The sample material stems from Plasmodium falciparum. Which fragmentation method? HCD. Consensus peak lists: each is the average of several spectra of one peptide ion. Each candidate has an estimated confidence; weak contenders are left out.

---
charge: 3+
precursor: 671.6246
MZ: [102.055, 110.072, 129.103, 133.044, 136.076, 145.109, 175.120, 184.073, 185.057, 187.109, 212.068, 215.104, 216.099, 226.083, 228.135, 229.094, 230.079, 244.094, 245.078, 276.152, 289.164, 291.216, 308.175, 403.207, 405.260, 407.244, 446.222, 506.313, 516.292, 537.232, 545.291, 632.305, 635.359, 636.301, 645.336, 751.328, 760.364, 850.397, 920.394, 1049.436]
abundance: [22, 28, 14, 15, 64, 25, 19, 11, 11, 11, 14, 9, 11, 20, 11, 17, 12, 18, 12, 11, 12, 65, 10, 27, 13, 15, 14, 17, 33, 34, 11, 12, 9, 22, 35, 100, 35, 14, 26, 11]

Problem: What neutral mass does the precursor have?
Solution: 2011.852 Da, obtained as 3 × (m/z − 1.00728).

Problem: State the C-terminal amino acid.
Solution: R (arginine).

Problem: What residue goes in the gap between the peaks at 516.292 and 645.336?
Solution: Taking the difference yields 129.044, in agreement with glutamate (E), residue mass 129.043.

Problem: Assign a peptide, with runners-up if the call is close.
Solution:
1. [iTRAQ4plex]-MTC[Carbamidomethyl]VDVNEC[Carbamidomethyl]DELNNR (confident)

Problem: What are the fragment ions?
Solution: 102.055 (E immonium), 133.044 (C(cam) immonium), 145.109 (intact tag), 175.120 (y1), 187.109 (internal VD-CO), 215.104 (internal VD), 216.099 (internal NE-CO), 226.083 (internal NE-H2O), 228.135 (internal LN), 229.094 (internal NN), 244.094 (internal NE), 245.078 (internal DE), 276.152 (b1), 289.164 (y2), 403.207 (y3), 516.292 (y4), 537.232 (b3), 636.301 (b4), 645.336 (y5), 751.328 (b5), 760.364 (y6), 850.397 (b6), 920.394 (y7), 1049.436 (y8)

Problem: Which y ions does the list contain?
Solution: y1, y2, y3, y4, y5, y6, y7 and y8.

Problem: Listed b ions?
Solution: b1, b3, b4, b5 and b6.

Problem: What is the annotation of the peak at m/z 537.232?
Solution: The peak at m/z 537.232 is the ion b3, which here means the first 3 residues (MTC), charge 1+.